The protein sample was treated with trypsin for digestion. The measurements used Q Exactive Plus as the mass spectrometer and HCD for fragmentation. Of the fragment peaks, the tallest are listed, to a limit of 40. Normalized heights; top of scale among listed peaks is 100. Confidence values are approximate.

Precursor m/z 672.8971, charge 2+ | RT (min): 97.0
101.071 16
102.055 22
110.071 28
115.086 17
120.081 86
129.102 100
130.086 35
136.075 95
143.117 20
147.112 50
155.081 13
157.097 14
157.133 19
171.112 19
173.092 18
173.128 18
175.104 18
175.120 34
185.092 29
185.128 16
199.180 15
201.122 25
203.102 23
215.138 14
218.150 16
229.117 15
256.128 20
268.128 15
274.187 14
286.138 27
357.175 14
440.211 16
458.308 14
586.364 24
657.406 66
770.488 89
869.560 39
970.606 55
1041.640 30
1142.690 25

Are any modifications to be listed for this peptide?
Negative.

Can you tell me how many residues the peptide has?
Residues: 13.

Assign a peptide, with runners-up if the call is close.
TTTATVLAQALVR
Chance of being right: 99%
Other contenders: none close

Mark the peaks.
y1+ 175.120; y2+ 274.187; y4+ 458.308; y5+ 586.364; y6+ 657.406; y7+ 770.488; y8+ 869.560; y9+ 970.606; y10+ 1041.640; y11+ 1142.690; b2+ 203.102; b2-H2O+ 185.092; b3-H2O+ 286.138; b4-H2O+ 357.175; a2+ 175.104; int(TA-H2O) 155.081; int(LA-CO) 157.133; int(TA) 173.092; int(TV-CO) 173.128; int(LA) 185.128; int(TV) 201.122; Q immonium 101.071